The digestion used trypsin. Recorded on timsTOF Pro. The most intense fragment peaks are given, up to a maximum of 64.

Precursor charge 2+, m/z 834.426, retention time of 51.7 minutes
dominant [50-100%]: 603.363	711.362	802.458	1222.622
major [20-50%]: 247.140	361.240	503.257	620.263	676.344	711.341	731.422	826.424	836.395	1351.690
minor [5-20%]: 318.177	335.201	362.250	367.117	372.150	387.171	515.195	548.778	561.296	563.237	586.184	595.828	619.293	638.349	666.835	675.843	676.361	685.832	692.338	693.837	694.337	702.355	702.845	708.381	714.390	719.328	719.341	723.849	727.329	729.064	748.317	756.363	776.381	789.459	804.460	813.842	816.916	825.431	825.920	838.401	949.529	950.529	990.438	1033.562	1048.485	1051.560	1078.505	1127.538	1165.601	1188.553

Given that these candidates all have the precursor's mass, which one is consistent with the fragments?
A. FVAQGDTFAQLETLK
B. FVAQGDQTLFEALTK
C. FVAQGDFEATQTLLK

FVAQGDTFAQLETLK, labeled A.

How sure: 0.99
Peaks accounted for: y(3) at 361.240, y(5) at 603.363, y(6) at 731.422, y(7) at 802.458, y(8) at 949.529, y(10) at 1165.601, y(11) at 1222.622, y(12)(2+) at 675.843, y(13)(2+) at 711.362, b(2) at 247.140, b(3) at 318.177, b(5) at 503.257, b(7) at 719.328, y(6)-NH3 at 714.390, y(12)-H2O(2+) at 666.835, y(13)-H2O(2+) at 702.355, y(13)-NH3(2+) at 702.845, prec-H2O(2+) at 825.431, prec-NH3(2+) at 825.920, int AQGD at 372.150, prec-NH3(2+)+i at 826.424, y(8)+i at 950.529